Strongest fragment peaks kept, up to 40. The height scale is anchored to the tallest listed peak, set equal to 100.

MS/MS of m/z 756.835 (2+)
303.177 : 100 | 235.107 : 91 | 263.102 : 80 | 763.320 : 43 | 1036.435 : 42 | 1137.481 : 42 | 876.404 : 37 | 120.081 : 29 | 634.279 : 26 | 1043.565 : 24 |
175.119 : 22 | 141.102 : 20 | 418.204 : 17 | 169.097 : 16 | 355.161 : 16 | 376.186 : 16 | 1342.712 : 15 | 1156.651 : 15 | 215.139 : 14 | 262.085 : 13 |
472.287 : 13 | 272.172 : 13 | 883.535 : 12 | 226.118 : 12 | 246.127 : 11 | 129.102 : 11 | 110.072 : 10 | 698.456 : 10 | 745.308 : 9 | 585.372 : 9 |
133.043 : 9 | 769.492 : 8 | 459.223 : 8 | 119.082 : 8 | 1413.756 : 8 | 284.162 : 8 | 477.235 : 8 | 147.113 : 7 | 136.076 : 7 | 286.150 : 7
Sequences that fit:
- DFLTC[+57.0215]IETDDQR [high]
Formula: C62H97N17O25S
Calculated monoisotopic mass: 1511.6562 Da
Intensity explained: 71%
Backbone bonds with an ion: 9 of 11
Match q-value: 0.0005
Measured neutral mass: 1511.655 Da
Peaks accounted for:
303.177  y(2)
235.107  a(2)
263.102  b(2)
763.320  y(6)
1036.435  y(8)
1137.481  y(9)
876.404  y(7)
120.081  immonium F
634.279  y(5)
175.119  y(1)
418.204  y(3)
376.186  b(3)
215.139  internal LT
262.085  internal TC[+57.0215]
745.308  y(6)-H2O
133.043  immonium C(cam)
459.223  b(4)-H2O
477.235  b(4)
286.150  y(2)-NH3

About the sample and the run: Species in the dataset: Spodoptera frugiperda and Trichoplusia ni. Experimental condition: strain: Sf21; material: cells; extract: tryptic peptides, high pH reversed-phase prefractionated; method: MaxQuant Andromeda peak list, HCD FTMS. Protease: trypsin. Charge deconvolution was applied to those fragments whose charge was readable.